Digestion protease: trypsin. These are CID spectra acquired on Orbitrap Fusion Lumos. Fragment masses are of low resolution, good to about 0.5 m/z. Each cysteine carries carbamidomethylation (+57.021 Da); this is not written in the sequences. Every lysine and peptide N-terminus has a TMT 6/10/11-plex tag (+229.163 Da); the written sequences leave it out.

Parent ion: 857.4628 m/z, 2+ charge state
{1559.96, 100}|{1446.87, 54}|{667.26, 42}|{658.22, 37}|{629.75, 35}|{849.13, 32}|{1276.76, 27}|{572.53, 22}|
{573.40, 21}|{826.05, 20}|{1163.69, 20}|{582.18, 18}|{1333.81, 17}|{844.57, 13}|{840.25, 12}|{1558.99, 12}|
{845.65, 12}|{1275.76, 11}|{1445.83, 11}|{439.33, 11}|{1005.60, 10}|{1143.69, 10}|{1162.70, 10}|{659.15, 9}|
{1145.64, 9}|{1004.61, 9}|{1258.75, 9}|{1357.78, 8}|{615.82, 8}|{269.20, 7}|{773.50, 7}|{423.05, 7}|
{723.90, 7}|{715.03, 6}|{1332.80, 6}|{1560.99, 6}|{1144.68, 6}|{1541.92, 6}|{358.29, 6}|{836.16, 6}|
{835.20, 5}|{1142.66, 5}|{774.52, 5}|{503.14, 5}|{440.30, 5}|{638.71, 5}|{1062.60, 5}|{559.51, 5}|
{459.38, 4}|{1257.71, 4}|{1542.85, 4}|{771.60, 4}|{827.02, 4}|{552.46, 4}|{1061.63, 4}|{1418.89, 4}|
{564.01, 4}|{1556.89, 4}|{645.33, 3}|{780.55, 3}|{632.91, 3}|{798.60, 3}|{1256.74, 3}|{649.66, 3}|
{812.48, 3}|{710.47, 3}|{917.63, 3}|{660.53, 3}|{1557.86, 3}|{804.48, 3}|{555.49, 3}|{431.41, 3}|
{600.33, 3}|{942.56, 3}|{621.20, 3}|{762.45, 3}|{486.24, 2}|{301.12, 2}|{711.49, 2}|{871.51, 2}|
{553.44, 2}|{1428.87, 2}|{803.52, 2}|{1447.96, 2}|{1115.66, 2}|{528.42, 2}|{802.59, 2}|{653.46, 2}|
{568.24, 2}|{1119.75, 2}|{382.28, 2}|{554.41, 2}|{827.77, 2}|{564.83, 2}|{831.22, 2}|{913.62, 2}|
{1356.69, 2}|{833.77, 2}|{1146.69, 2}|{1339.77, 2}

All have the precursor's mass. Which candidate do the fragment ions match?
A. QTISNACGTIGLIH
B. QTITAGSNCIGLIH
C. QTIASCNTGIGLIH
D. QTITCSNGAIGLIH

Choice A, QTISNACGTIGLIH. Matched b and y ions by option: 22 for A, 17 for B, 16 for C and 15 for D.

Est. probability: 99%
Fragment matches: 269.20 (y2) | 358.29 (b1) | 382.28 (y3) | 431.41 (a2) | 439.33 (y4) | 459.38 (b2) | 528.42 (y10++) | 552.46 (y5) | 555.49 (b3-NH3) | 572.53 (b3) | 653.46 (y6) | 710.47 (y7) | 773.50 (b5) | 844.57 (b6) | 1004.61 (b7) | 1061.63 (b8) | 1142.66 (y11) | 1145.64 (b9-NH3) | 1146.69 (b9-NH3 isotope) | 1162.70 (b9) | 1257.71 (b10-H2O) | 1258.75 (b10-NH3) | 1275.76 (b10) | 1332.80 (b11) | 1339.77 (y13-NH3) | 1428.87 (b12-NH3) | 1445.83 (b12) | 1541.92 (b13-NH3) | 1542.85 (b13-NH3 isotope) | 1558.99 (b13)